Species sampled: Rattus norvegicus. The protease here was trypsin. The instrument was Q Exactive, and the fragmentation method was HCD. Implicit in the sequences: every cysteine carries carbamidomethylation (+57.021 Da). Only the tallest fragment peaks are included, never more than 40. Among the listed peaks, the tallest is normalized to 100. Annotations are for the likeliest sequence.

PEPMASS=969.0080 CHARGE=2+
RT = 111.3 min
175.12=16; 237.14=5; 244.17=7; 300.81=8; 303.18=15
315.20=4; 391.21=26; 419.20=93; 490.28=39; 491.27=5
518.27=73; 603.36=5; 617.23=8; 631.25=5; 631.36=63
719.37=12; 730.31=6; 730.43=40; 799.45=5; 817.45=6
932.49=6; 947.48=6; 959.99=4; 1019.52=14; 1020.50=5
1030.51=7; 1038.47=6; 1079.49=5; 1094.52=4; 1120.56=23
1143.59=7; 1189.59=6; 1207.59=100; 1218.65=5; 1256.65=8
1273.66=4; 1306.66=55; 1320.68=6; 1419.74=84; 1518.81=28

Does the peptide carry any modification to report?
Yes. Mods: cyclisation to pyroglutamate on the N-terminus.

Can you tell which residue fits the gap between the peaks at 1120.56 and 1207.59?
The residue matching the gap of 87.03 is serine (S), residue mass 87.03.

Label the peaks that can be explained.
175.12 [y1], 237.14 [int. HV], 303.18 [y3], 391.21 [a4], 419.20 [b4], 490.28 [a5], 518.27 [b5], 603.36 [a6], 631.36 [b6], 719.37 [y7], 730.43 [b7], 799.45 [b8-H2O], 817.45 [b8], 1120.56 [y11], 1207.59 [y12], 1218.65 [b12], 1306.66 [y13], 1419.74 [y14], 1518.81 [y15]

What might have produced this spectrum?
[Gln->pyro-Glu]-QGIHVLVSTSNVSSLEGAR (confidence 0.99)